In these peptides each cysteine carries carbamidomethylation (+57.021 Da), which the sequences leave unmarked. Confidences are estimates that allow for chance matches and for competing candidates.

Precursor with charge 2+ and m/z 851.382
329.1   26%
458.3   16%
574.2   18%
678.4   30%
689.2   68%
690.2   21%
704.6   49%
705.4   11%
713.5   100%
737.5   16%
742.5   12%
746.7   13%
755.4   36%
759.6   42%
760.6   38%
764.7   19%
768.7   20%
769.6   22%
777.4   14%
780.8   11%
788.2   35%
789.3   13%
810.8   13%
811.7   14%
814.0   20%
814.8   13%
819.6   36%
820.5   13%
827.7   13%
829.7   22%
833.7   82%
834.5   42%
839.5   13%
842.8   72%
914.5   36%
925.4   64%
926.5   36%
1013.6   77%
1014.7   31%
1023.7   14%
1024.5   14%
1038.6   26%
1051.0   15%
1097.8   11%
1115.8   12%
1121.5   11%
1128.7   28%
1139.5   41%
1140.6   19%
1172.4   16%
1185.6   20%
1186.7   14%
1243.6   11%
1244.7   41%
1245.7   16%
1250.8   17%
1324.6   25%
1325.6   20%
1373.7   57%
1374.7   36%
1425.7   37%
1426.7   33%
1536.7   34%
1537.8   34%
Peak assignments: 329.1 is y(2), 574.2 is y(5), 689.2 is y(6), 690.2 is y(6) iso1, 713.5 is y(13) 2+, 777.4 is b(7), 788.2 is y(7), 789.3 is y(7) iso1, 842.8 is prec-H2O 2+, 914.5 is b(8), 925.4 is y(8), 926.5 is y(8) iso1, 1013.6 is b(9), 1014.7 is b(9) iso1, 1038.6 is y(9), 1121.5 is y(10)-H2O, 1128.7 is b(10), 1139.5 is y(10), 1140.6 is y(10) iso1, 1185.6 is b(11), 1186.7 is b(11) iso1, 1324.6 is y(12), 1325.6 is y(12) iso1, 1373.7 is b(13), 1374.7 is b(13) iso1, 1425.7 is y(13), 1426.7 is y(13) iso1, 1536.7 is b(14), 1537.8 is b(14) iso1
Possible identities:
- YITGQTIHVN[Deamidated]GGMYM[Oxidation]	very high, 99%
PTMs: deamidation on N10 and oxidation on M15
Chemical formula: C74H112N18O24S2
Calculated mass: 1700.7538 Da
Explained intensity: 57%
Bonds covered: 11 of 14
Protein: 3-oxoacyl-[acyl-carrier-protein] reductase FabG (fabG, P0A0H9)
Location: 232-246
Species: Staphylococcus aureus

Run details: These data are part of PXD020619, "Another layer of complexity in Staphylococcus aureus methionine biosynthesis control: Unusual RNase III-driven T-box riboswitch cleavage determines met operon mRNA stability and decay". Source species: Staphylococcus aureus subsp. aureus str. Newman. Peptides were produced with trypsin as the protease. Fragmentation | CID. Fragments were measured at unit resolution, so match them within 0.5 m/z.